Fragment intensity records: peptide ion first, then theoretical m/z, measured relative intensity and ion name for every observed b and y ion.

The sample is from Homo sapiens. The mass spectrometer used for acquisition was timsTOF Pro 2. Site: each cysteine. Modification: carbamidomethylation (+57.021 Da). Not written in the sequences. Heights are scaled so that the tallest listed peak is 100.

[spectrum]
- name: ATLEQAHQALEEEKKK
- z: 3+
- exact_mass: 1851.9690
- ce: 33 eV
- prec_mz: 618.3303
286.1761|51 <b3>,
403.3027|26 <y3>,
415.2187|21 <b4>,
487.7795|46 <y8²⁺>,
532.3453|15 <y4>,
655.8568|31 <y11²⁺>,
661.3879|21 <y5>,
719.8860|21 <y12²⁺>,
784.4073|100 <y13²⁺>,
790.4305|36 <y6>,
840.9494|37 <y14²⁺>,
879.4319|23 <b8>,
891.4733|22 <y15²⁺>,
950.4690|17 <b9>,
974.5517|20 <y8>,
1102.6102|11 <y9>,
1310.7063|8 <y11>,
1450.6809|21 <b13>

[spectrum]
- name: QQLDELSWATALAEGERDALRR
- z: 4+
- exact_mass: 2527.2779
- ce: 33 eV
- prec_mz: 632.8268
257.1244|32 <b2>,
486.7703|58 <y8²⁺>,
515.3412|44 <y4>,
551.2916|68 <y9²⁺>,
586.8102|52 <y10²⁺>,
614.2780|53 <b5>,
643.3522|6 <y11²⁺>,
678.8707|55 <y12²⁺>,
727.3621|27 <b6>,
729.3946|100 <y13²⁺>,
764.9131|59 <y14²⁺>,
786.4693|38 <y6>,
814.3941|28 <b7>,
857.9528|56 <y15²⁺>,
901.4688|61 <y16²⁺>,
1022.5322|45 <y18²⁺>,
1080.0457|34 <y19²⁺>,
1285.6971|34 <y11>

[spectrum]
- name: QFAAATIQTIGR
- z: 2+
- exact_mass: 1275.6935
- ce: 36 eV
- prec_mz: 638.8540
276.1343|69 <b2>,
345.2245|57 <y3>,
347.1714|20 <b3>,
418.2085|67 <b4>,
446.2722|37 <y4>,
489.2456|61 <b5>,
574.3307|38 <y5>,
687.4148|80 <y6>,
788.4625|63 <y7>,
859.4996|52 <y8>,
930.5367|89 <y9>,
932.4836|18 <b9>,
1001.5739|100 <y10>,
1148.6422|40 <y11>

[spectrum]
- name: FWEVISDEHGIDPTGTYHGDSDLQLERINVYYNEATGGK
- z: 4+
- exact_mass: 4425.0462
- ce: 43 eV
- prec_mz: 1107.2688
463.1976|99 <b3>,
562.2831|56 <y6>,
675.3501|55 <b5>,
676.3260|100 <y7>,
839.3894|41 <y8>,
1002.4527|49 <y9>,
1085.5424|69 <y19²⁺>,
1101.5211|34 <y10>,
1143.5105|26 <b9>,
1215.5641|41 <y11>,
1313.6161|40 <b11>,
1328.6481|22 <y12>,
1350.5961|42 <b24²⁺>,
1407.1381|51 <b25²⁺>,
1471.6594|59 <b26²⁺>

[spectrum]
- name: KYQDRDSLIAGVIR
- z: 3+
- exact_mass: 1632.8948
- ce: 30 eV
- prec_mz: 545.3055
288.2030|27 <y2>,
292.1656|4 <b2>,
403.6932|47 <b6²⁺>,
444.2929|69 <y4>,
503.7513|47 <b8²⁺>,
515.3300|29 <y5>,
535.2511|4 <b4>,
550.3328|52 <y10²⁺>,
560.2933|54 <b9²⁺>,
595.8118|39 <b10²⁺>,
607.8462|27 <y11²⁺>,
624.3226|38 <b11²⁺>,
628.4141|30 <y6>,
671.8755|78 <y12²⁺>,
691.3522|40 <b5>,
741.4981|20 <y7>,
753.4072|100 <y13²⁺>,
806.3792|25 <b6>,
828.5302|24 <y8>,
893.4112|26 <b7>,
943.5571|16 <y9>,
1006.4952|21 <b8>,
1119.5793|16 <b9>,
1247.6378|9 <b11>

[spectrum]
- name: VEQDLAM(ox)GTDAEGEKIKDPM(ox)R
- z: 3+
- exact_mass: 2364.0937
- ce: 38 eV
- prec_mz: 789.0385
419.2071|39 <y3>,
472.2038|28 <b4>,
534.2341|34 <y4>,
585.2878|71 <b5>,
662.3290|42 <y5>,
702.8430|6 <y12²⁺>,
890.9138|64 <y16²⁺>,
947.4559|39 <y17²⁺>,
1004.9694|100 <y18²⁺>,
1068.9987|76 <y19²⁺>,
1133.5199|16 <y20²⁺>

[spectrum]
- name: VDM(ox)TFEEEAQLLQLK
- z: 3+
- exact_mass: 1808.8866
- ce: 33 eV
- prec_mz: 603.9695
501.3395|56 <y4>,
614.4236|35 <y5>,
739.2967|28 <b6>,
742.4822|100 <y6>,
813.5193|44 <y7>,
942.5619|43 <y8>

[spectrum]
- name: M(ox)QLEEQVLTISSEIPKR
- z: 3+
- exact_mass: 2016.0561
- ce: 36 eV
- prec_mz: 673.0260
276.1013|67 <b2>,
389.1853|84 <b3>,
400.2667|83 <y3>,
465.2744|71 <y8²⁺>,
513.3508|68 <y4>,
518.2279|69 <b4>,
572.3402|100 <y10²⁺>,
642.3933|49 <y5>,
647.2705|46 <b5>,
729.4254|98 <y6>,
775.3291|69 <b6>,
814.9464|83 <y14²⁺>,
816.4574|69 <y7>,
871.4883|48 <y15²⁺>,
874.3975|79 <b7>,
929.5414|29 <y8>,
935.5176|57 <y16²⁺>,
1030.5891|74 <y9>,
1088.5293|32 <b9>,
1143.6732|61 <y10>

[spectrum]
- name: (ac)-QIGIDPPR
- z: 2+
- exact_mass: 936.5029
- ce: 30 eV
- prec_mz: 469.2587
272.1717|1 <y2>,
284.1605|10 <b2>,
341.1819|9 <b3>,
369.2245|11 <y3>,
484.2514|10 <y4>,
597.3355|19 <y5>,
666.3457|100 <b6>,
767.4410|6 <y7>

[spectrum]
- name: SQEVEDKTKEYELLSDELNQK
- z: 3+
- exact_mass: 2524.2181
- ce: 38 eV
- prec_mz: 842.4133
345.1405|50 <b3>,
389.2143|27 <y3>,
408.6903|63 <b7²⁺>,
417.2036|67 <y7²⁺>,
444.2089|48 <b4>,
502.2984|52 <y4>,
523.2617|69 <b9²⁺>,
573.2515|49 <b5>,
587.7830|57 <b10²⁺>,
631.3409|48 <y5>,
669.3146|44 <b11²⁺>,
676.3406|73 <y11²⁺>,
688.2784|79 <b6>,
733.8359|61 <b12²⁺>,
746.3679|90 <y6>,
790.3779|100 <b13²⁺>,
816.3734|21 <b7>,
833.4000|45 <y7>,
846.9200|49 <b14²⁺>,
855.4332|27 <y14²⁺>,
890.4360|56 <b15²⁺>,
919.4807|34 <y15²⁺>,
946.4840|43 <y8>,
947.9495|44 <b16²⁺>,
976.9942|53 <y16²⁺>,
1012.4708|44 <b17²⁺>,
1041.5155|31 <y17²⁺>,
1045.5160|43 <b9>,
1059.5681|83 <y9>,
1069.0128|54 <b18²⁺>,
1091.0497|27 <y18²⁺>,
1126.0343|44 <b19²⁺>,
1155.5710|51 <y19²⁺>,
1174.5586|27 <b10>,
1188.6107|50 <y10>,
1190.0636|24 <b20²⁺>,
1351.6740|30 <y11>

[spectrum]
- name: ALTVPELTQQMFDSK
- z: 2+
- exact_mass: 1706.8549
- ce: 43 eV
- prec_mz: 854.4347
286.1761|79 <b3>,
385.2445|93 <b4>,
627.2807|51 <y5>,
755.3392|91 <y6>,
883.3978|52 <y7>,
984.4455|100 <y8>,
1097.5295|87 <y9>,
1226.5721|49 <y10>,
1323.6249|60 <y11>,
1422.6934|56 <y12>

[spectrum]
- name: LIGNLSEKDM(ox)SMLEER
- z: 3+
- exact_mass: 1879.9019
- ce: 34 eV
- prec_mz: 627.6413
398.2398|100 <b4>,
546.2882|78 <y4>,
577.7626|69 <y9²⁺>,
685.8000|83 <y11²⁺>,
799.3635|41 <y13²⁺>,
827.8742|79 <y14²⁺>,
853.9024|72 <b15²⁺>,
855.4935|38 <b8>,
1026.4231|19 <y8>,
1154.5181|39 <y9>,
1370.5927|9 <y11>

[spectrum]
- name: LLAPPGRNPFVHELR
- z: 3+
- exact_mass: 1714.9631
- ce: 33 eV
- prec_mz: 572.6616
227.1754|100 <b2>,
277.6559|90 <y4²⁺>,
288.2030|43 <y2>,
506.2722|8 <y8²⁺>,
554.3045|53 <y4>,
581.8402|6 <b11²⁺>,
612.8334|47 <y10²⁺>,
653.3729|33 <y5>,
661.3598|92 <y11²⁺>,
709.8862|75 <y12²⁺>,
745.4048|87 <y13²⁺>,
800.4413|35 <y6>,
801.9468|61 <y14²⁺>,
819.4835|38 <b8>,
897.4941|13 <y7>,
1063.6047|22 <b10>